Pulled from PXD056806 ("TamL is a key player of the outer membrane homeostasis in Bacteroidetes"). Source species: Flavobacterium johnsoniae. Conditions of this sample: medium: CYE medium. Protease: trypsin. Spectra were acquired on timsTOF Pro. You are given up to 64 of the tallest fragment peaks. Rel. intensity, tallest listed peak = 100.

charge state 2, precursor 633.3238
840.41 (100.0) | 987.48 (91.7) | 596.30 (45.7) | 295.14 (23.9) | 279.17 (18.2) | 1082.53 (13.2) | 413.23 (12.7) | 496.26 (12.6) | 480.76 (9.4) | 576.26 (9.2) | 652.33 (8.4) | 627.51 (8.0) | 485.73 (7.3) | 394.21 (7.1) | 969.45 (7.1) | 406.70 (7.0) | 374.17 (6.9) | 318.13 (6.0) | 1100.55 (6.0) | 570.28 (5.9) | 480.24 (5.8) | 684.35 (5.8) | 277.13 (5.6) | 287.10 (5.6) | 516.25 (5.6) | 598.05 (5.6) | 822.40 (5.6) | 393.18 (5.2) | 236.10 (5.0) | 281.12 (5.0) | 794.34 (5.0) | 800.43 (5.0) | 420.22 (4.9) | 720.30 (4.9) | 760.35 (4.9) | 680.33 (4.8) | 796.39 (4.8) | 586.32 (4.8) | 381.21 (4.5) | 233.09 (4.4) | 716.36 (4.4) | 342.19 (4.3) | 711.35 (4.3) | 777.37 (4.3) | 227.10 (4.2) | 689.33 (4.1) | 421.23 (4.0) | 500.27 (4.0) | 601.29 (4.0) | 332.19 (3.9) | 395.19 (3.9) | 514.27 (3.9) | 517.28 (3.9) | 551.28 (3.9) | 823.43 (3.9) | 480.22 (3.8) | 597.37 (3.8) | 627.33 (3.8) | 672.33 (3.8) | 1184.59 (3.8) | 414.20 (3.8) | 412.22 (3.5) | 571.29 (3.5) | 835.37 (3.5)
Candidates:
* NPTVTTPEFLF (prob. 0.98)
Modified residues: none
Elemental formula: C60H88N12O18
Matched intensity: 54%
Backbone bonds with an ion: 5 of 10
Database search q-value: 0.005
Protein match: RagB/SusD domain protein (Fjoh_0404, A5FMX2)
Location: 31-41
Species: Flavobacterium johnsoniae
Measured neutral mass: 1264.633 Da
Residues the ladder does not order: N1-V4, P7-E8
Assignments: 279.17 (y_2); 652.33 (y_5); 412.22 (b_4); 840.41 (b_8); 987.48 (b_9); 1100.55 (b_10); 295.14 (b_3-H2O); 394.21 (b_4-H2O); 395.19 (b_4-NH3); 596.30 (b_6-H2O); 822.40 (b_8-H2O); 969.45 (b_9-H2O); 500.27 (int. PTVTT)